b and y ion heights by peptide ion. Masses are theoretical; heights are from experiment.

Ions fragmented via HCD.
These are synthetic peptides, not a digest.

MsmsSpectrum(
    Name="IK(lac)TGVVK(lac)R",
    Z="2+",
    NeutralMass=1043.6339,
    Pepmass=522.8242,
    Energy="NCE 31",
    ms2=[(175.119, 169, "y1"), (314.207, 279, "b2"), (315.700, 2, "y5^2"), (366.224, 4, "y6^2"), (375.235, 45, "y2"), (415.255, 61, "b3"), (435.768, 3, "b7^2"), (466.282, 109, "y7^2"), (472.277, 7, "b4"), (474.303, 95, "y3"), (571.345, 3, "b5"), (573.372, 25, "y4"), (630.393, 273, "y5"), (670.413, 4, "b6"), (731.441, 1000, "y6"), (870.529, 1, "b7"), (931.557, 136, "y7")]
)

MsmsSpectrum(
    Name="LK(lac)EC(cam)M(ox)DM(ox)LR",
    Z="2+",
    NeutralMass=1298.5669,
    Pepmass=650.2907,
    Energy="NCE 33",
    ms2=[(175.119, 564, "y1"), (288.203, 193, "y2"), (314.207, 1000, "b2"), (435.238, 207, "y3"), (443.250, 327, "b3"), (550.265, 182, "y4"), (697.301, 208, "y5")]
)

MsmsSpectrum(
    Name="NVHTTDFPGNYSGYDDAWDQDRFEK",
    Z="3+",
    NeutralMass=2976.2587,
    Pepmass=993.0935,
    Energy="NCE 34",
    ms2=[(147.113, 451, "y1"), (214.119, 118, "b2"), (276.155, 158, "y2"), (351.178, 653, "b3"), (411.709, 216, "y6^2"), (423.224, 91, "y3"), (452.225, 357, "b4"), (553.273, 112, "b5"), (562.262, 100, "y8^2"), (579.325, 560, "y4"), (597.781, 248, "y9^2"), (655.294, 179, "y10^2"), (668.300, 514, "b6"), (694.352, 96, "y5"), (815.368, 1000, "b7"), (822.410, 702, "y6"), (866.366, 261, "y14^2"), (937.437, 847, "y7"), (969.442, 209, "b9"), (1033.430, 138, "y17^2"), (1081.956, 543, "y18^2"), (1083.485, 528, "b10"), (1123.517, 678, "y8"), (1155.490, 117, "y19^2"), (1194.554, 566, "y9"), (1309.581, 455, "y10"), (1424.608, 348, "y11"), (1644.693, 447, "y13"), (1731.724, 366, "y14")]
)

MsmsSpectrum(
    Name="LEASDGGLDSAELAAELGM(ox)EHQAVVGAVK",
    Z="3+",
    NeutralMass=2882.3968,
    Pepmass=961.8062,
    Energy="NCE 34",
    ms2=[(147.113, 515, "y1"), (243.134, 1000, "b2"), (246.181, 152, "y2"), (314.171, 398, "b3"), (317.218, 102, "y3"), (374.240, 356, "y4"), (473.308, 247, "y5"), (621.319, 120, "y12^2"), (643.414, 136, "y7"), (1241.631, 348, "y12"), (1483.757, 144, "y14")]
)

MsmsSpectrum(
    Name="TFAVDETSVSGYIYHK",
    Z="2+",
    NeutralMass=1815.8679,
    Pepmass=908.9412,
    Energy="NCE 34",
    ms2=[(147.113, 314, "y1"), (249.123, 1000, "b2"), (284.172, 325, "y2"), (320.160, 781, "b3"), (447.235, 275, "y3"), (534.256, 105, "b5"), (560.319, 102, "y4"), (780.404, 108, "y6"), (867.436, 335, "y7"), (966.504, 141, "y8"), (1053.536, 309, "y9"), (1154.584, 282, "y10"), (1283.627, 140, "y11"), (1398.654, 377, "y12"), (1497.722, 131, "y13")]
)

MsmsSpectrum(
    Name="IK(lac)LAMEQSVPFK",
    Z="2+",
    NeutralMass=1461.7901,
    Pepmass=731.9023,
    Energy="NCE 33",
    ms2=[(147.113, 239, "y1"), (294.181, 129, "y2"), (314.207, 786, "b2"), (391.234, 1000, "y3"), (427.292, 198, "b3"), (490.302, 101, "y4"), (498.329, 88, "b4"), (577.334, 74, "y5"), (585.315, 12, "b10^2"), (705.393, 54, "y6"), (758.412, 37, "b6"), (834.436, 113, "y7"), (965.476, 201, "y8"), (1036.513, 525, "y9"), (1149.597, 654, "y10"), (1349.713, 57, "y11")]
)

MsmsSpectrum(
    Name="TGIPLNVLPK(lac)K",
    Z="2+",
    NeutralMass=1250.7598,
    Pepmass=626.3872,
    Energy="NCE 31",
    ms2=[(147.113, 290, "y1"), (159.076, 154, "b2"), (347.229, 64, "y2"), (369.213, 53, "b4"), (442.284, 59, "y7^2"), (444.282, 1000, "y3"), (482.297, 128, "b5"), (490.811, 317, "y8^2"), (547.353, 68, "y9^2"), (557.366, 108, "y4"), (596.340, 13, "b6"), (656.434, 46, "y5"), (695.409, 39, "b7"), (770.477, 306, "y6"), (883.561, 98, "y7"), (980.614, 475, "y8"), (1105.662, 12, "b10")]
)

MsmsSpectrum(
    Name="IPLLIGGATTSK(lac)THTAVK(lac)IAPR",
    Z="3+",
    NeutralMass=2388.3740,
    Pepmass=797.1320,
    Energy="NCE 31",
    ms2=[(172.108, 61, "y3^2"), (175.119, 491, "y1"), (211.144, 649, "b2"), (272.172, 180, "y2"), (324.228, 1000, "b3"), (343.209, 198, "y3"), (437.312, 438, "b4"), (456.293, 50, "y4"), (550.396, 74, "b5"), (583.338, 7, "y10^2"), (607.418, 25, "b6"), (656.409, 68, "y5"), (663.387, 6, "b13^2"), (664.439, 31, "b7"), (683.396, 57, "y11^2"), (726.912, 78, "y12^2"), (731.917, 23, "b14^2"), (735.476, 50, "b8"), (755.477, 46, "y6"), (777.436, 83, "y13^2"), (782.441, 3, "b15^2"), (826.515, 74, "y7"), (827.960, 8, "y14^2"), (863.478, 112, "y15^2"), (867.493, 43, "b17^2"), (891.989, 193, "y16^2"), (920.500, 560, "y17^2"), (927.562, 149, "y8"), (977.042, 362, "y18^2"), (1024.604, 10, "b11"), (1033.584, 255, "y19^2"), (1064.621, 117, "y9"), (1165.669, 101, "y10"), (1365.785, 65, "y11"), (1452.817, 52, "y12"), (1553.865, 16, "y13"), (1654.912, 8, "y14"), (1839.992, 5, "y17"), (1953.076, 7, "y18")]
)

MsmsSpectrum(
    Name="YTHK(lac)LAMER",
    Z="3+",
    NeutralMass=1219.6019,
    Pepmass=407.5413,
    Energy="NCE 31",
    ms2=[(175.119, 793, "y1"), (201.592, 17, "b3^2"), (218.105, 39, "y3^2"), (253.623, 41, "y4^2"), (265.118, 53, "b2"), (301.650, 122, "b4^2"), (304.162, 329, "y2"), (310.165, 31, "y5^2"), (393.711, 5, "b6^2"), (402.177, 166, "b3"), (410.223, 31, "y6^2"), (435.202, 793, "y3"), (478.753, 249, "y7^2"), (506.239, 1000, "y4"), (529.277, 441, "y8^2"), (602.293, 234, "b4"), (619.323, 328, "y5"), (715.377, 74, "b5"), (786.414, 52, "b6"), (819.439, 292, "y6"), (956.498, 4, "y7")]
)

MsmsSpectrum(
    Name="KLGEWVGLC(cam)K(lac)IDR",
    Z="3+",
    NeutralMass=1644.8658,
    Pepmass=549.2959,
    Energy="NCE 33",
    ms2=[(175.119, 621, "y1"), (242.186, 36, "b2"), (290.146, 368, "y2"), (299.208, 41, "b3"), (302.177, 78, "y4^2"), (307.668, 24, "b5^2"), (357.203, 23, "b6^2"), (385.713, 24, "b7^2"), (403.230, 767, "y3"), (428.250, 99, "b4"), (467.245, 70, "y7^2"), (603.346, 1000, "y4"), (614.330, 652, "b5"), (713.398, 165, "b6"), (770.420, 759, "b7"), (883.504, 245, "b8"), (933.482, 272, "y7")]
)

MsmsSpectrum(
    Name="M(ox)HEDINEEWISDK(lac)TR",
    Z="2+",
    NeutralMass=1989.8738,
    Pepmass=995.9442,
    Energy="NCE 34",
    ms2=[(175.119, 1000, "y1"), (285.102, 734, "b2"), (414.144, 355, "b3"), (476.283, 748, "y3"), (529.171, 457, "b4"), (678.342, 704, "y5"), (791.426, 313, "y6"), (977.505, 438, "y7"), (1106.548, 363, "y8"), (1235.590, 219, "y9"), (1349.633, 403, "y10"), (1577.744, 231, "y12")]
)

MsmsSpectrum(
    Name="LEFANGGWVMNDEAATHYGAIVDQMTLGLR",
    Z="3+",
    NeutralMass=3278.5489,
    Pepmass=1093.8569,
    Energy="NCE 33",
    ms2=[(175.119, 395, "y1"), (243.134, 1000, "b2"), (288.203, 41, "y2"), (345.224, 135, "y3"), (390.202, 213, "b3"), (458.309, 100, "y4"), (461.239, 36, "b4"), (559.356, 113, "y5"), (690.397, 95, "y6"), (787.411, 96, "y14^2"), (818.455, 765, "y7"), (837.935, 32, "y15^2"), (873.454, 27, "y16^2"), (875.405, 20, "b8"), (908.972, 46, "y17^2"), (933.482, 320, "y8"), (974.473, 25, "b9"), (1031.007, 38, "y19^2"), (1032.551, 391, "y9"), (1088.029, 46, "y20^2"), (1145.635, 199, "y10"), (1153.549, 112, "y21^2"), (1203.083, 47, "y22^2"), (1216.672, 175, "y11"), (1273.693, 943, "y12"), (1296.123, 25, "y23^2"), (1324.633, 27, "y24^2"), (1353.144, 35, "y25^2"), (1436.757, 694, "y13"), (1573.816, 355, "y14"), (1674.863, 192, "y15"), (1745.900, 144, "y16"), (1816.937, 69, "y17"), (1945.980, 26, "y18")]
)